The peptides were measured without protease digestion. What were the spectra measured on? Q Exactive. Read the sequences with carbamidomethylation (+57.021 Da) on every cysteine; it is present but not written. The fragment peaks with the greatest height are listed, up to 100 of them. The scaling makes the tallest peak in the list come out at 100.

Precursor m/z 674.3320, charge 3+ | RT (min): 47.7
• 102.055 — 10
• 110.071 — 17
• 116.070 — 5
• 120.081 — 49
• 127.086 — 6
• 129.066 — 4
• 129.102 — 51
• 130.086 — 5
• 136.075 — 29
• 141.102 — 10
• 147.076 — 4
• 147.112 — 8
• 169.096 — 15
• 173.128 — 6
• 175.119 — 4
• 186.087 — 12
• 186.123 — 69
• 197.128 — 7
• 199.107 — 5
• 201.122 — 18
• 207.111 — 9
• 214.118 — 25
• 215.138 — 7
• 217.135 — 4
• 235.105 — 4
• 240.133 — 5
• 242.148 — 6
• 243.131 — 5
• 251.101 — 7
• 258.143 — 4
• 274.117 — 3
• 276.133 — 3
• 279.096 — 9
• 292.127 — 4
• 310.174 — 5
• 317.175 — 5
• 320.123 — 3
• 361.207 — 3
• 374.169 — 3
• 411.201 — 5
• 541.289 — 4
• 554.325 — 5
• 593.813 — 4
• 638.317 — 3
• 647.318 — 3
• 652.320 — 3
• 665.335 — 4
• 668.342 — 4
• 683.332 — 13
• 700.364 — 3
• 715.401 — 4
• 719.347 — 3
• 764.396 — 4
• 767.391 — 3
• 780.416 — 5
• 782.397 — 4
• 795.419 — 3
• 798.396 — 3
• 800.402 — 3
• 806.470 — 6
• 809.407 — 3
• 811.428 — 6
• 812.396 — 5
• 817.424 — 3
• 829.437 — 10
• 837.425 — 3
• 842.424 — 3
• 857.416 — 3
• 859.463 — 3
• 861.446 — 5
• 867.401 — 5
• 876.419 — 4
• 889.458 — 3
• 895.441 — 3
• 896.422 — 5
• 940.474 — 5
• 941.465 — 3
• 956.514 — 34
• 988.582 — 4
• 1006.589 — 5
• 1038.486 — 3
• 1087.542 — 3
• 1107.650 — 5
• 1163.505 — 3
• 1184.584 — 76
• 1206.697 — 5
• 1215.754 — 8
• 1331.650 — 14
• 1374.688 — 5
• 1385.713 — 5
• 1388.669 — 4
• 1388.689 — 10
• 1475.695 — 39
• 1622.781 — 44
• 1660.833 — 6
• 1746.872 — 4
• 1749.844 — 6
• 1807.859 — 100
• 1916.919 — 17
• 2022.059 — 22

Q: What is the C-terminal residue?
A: K = lysine.

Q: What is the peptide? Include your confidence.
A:
* NVGQFSGFPFEKGSTQYK (confidence 99%)

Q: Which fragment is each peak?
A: 102.055 (imm. E); 120.081 (imm. F); 129.102 (y1-H2O); 130.086 (y1-NH3); 136.075 (imm. Y); 147.076 (y2-NH3++); 147.112 (y1); 186.087 (internal-GQ); 186.123 (a2); 207.111 (internal-FS-CO); 214.118 (b2); 235.105 (internal-FS); 240.133 (internal-EK-H2O); 258.143 (internal-EK); 276.133 (internal-QF); 292.127 (internal-QY); 310.174 (y2); 374.169 (internal-PFE); 683.332 (y6); 811.428 (y7); 867.401 (y15-NH3++); 940.474 (y8); 1087.542 (y9); 1184.584 (y10); 1331.650 (y11); 1388.689 (y12); 1475.695 (y13); 1622.781 (y14); 1807.859 (y16)

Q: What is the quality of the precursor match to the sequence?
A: The m/z calculates to 674.3303, so the error is +2.5 ppm.

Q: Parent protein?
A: Protein DEK (Dek, Q7TNV0), residues 130 to 147.

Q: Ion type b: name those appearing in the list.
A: b2.

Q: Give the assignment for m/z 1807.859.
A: m/z 1807.859 = y16; the last 16 residues (GQFSGFPFEKGSTQYK), charge 1+.